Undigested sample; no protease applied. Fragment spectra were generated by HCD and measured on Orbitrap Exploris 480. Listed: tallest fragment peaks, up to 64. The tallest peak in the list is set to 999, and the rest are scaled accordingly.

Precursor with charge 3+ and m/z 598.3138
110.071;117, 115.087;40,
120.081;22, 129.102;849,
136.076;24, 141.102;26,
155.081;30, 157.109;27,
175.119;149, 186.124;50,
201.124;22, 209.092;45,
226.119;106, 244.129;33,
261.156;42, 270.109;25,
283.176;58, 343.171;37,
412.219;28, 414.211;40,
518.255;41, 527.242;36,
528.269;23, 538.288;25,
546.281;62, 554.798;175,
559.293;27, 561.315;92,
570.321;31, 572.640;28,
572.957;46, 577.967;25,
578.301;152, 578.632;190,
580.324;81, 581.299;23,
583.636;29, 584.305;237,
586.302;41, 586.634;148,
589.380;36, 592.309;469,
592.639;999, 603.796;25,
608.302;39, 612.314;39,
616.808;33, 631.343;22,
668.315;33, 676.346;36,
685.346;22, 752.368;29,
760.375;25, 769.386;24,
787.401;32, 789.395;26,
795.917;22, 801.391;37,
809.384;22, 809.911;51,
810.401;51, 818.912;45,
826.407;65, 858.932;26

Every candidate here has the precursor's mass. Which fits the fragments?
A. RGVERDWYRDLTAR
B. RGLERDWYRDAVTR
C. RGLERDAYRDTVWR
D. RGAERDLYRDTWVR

Choice D (RGAERDLYRDTWVR).

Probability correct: 99%
Peak labels: Imm-Y at 136.076 | y1-18 at 157.109 | y1 at 175.119 | b6^2 at 343.171 | b4 at 414.211 | y8-17^2 at 546.281 | y8^2 at 554.798 | b9^2 at 559.293 | y4 at 561.315 | b5 at 570.321 | precursor-18^3 at 592.309 | precursor-17^3 at 592.639 | y9-17^2 at 603.796 | b10-17^2 at 608.302 | y9^2 at 612.314 | b10^2 at 616.808 | b6-17 at 668.315 | y5 at 676.346 | b6 at 685.346 | b12^2 at 760.375 | b13-17^2 at 801.391 | b13^2 at 809.911 | y13-17^2 at 810.401 | y13^2 at 818.912